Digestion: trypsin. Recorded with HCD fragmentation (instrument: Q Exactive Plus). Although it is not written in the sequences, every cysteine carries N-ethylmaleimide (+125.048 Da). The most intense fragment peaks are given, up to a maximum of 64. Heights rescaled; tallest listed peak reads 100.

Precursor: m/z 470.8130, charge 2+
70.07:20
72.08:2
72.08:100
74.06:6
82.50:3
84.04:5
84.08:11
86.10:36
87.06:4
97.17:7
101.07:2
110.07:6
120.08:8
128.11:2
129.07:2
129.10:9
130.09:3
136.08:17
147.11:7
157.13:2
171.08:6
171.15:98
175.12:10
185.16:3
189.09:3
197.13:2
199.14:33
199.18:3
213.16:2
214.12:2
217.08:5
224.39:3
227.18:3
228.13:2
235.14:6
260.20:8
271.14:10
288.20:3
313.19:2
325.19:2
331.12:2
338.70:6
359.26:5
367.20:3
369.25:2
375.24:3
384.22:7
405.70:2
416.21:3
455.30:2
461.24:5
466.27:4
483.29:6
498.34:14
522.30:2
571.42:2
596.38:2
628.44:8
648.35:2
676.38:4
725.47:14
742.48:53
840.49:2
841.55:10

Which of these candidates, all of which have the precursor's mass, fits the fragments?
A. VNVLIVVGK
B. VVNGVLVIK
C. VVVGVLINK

Option B.

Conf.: very high
Interpreted peaks:
imm V 72.08
imm K-NH3 84.08
imm L/I 86.10
imm N 87.06
y1-H2O+ 129.10
y1-NH3+ 130.09
y1+ 147.11
a2+ 171.15
int VL-CO 185.16
b2+ 199.14
int VL 213.16
int VN 214.12
y2+ 260.20
int VNG 271.14
b3+ 313.19
y3+ 359.26
int GVLV 369.25
int NGVL 384.22
y5+ 571.42
y6+ 628.44
y7+ 742.48
y8+ 841.55
Probable second peptide in the scan: TDGGLPIIR [z=2] - y1+ 175.12, b2+ 217.08, y2+ 288.20, b4+ 331.12, y4+ 498.34, y7+ 725.47, y8+ 840.49